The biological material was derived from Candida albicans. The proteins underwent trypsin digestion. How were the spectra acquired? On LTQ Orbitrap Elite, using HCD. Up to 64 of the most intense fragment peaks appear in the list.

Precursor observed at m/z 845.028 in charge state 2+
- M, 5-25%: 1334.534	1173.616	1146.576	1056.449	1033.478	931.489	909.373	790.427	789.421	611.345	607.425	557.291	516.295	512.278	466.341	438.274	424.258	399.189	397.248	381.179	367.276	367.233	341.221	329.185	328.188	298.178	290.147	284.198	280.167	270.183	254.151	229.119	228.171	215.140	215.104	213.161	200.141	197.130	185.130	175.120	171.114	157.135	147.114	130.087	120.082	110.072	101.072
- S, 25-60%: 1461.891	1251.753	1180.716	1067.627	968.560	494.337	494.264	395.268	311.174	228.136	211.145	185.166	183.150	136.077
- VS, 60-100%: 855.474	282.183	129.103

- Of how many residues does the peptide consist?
  15 residues long.

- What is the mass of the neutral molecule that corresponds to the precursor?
  Neutral mass = 2 × (m/z − 1.00728) = 1688.041 Da.

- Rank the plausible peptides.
  VKPIAIVLPIENNLR
Confidence: confident, 99%

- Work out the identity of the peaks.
  175.120	y1+
211.145	b2-NH3+
228.171	b2+
282.183	int(PIA)
284.198	int(AIV)
395.268	int(PIAI)
494.337	int(PIAIV)
516.295	y4+
607.425	int(PIAIVL)
855.474	y7+
968.560	y8+
1067.627	y9+
1180.716	y10+
1251.753	y11+
1461.891	y13+

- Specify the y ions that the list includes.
  y1, y4, y7, y8, y9, y10, y11 and y13.